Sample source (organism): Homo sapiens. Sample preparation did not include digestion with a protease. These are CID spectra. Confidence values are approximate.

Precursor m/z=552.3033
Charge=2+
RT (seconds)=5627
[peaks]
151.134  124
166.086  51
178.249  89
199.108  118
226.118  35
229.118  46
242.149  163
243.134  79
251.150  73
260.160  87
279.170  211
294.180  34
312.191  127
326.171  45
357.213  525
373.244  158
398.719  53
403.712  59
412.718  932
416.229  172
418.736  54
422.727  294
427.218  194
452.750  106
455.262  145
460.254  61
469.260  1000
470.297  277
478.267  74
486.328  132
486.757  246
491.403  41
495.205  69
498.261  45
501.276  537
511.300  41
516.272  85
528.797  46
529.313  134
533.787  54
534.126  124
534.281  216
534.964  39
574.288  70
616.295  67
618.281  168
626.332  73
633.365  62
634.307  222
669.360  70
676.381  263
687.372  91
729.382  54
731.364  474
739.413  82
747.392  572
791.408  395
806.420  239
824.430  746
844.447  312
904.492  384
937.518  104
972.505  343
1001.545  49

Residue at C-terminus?
L/I, leucine or isoleucine.

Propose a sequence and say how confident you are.
  ELLDYLPQL | highly likely, 90%
  ELVEYLPQL | less likely, 5%

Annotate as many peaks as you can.
260.160: y2
357.213: y3
470.297: y4
633.365: y5
243.134: b2
634.307: b5
747.392: b6
844.447: b7
972.505: b8
242.149: y2-H2O
731.364: y6-NH3
616.295: b5-H2O
729.382: b6-H2O

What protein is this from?
Phosphatidylinositol 4-phosphate 3-kinase C2 domain-containing subunit beta (PIK3C2B, O00750), residues 914 to 922.

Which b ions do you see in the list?
b2, b5, b6, b7 and b8.